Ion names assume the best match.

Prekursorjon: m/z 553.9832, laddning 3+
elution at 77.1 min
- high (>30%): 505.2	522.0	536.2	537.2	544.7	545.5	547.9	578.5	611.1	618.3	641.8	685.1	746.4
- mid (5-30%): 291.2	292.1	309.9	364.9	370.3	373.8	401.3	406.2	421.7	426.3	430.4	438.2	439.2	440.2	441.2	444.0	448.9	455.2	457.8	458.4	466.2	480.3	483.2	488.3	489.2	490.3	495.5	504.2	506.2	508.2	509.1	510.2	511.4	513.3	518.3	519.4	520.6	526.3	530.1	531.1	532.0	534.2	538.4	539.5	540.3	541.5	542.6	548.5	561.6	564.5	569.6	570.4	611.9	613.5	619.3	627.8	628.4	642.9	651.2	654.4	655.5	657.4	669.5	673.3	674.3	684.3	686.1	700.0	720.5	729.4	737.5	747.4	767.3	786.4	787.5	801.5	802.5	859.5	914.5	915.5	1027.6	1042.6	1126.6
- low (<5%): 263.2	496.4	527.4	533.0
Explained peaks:
b10(2+)	578.5
y5	505.2
b9(2+)	522.0
y6	618.3
y7	746.4
b8(2+)	457.8
b7	801.5
y4	406.2
y8(2+)	430.4
b11(2+)	627.8
y6 iso1	619.3
y7(2+)	373.8
y3	291.2
y5 iso1	506.2
y7 iso1	747.4
b13(2+) or y7-17	729.4
b8	914.5
b6	654.4
b7 iso1	802.5
y6(2+)	309.9
y8	859.5
b4	426.3
b7(2+)	401.3
b9	1042.6
b8 iso1	915.5
ID: KPVTDLFLQLVDSGK
Assignment confidence: secure, 99%
Molecular formula: C76H126N18O23
Precursor mass error: +2.1 ppm
Explained intensity: 34%
Cleavages seen: 8 of 14
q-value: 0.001
Protein match: Leucine-rich PPR motif-containing protein, mitochondrial (Lrpprc, Q6PB66)
Protein positions: 1250-1264
Observed mass: 1658.928 Da
Order not shown by the fragments: K1-T4, D5-L6, S13-K15

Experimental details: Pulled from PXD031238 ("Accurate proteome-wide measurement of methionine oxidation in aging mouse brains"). Origin (species): Mus musculus. Sample details: strain: C57BL/6; material: brain cortex. Digestion: trypsin. For these measurements the instrument was Orbitrap Fusion Lumos and fragmentation was done by CID. MS2 resolution: low (0.5 m/z tolerance).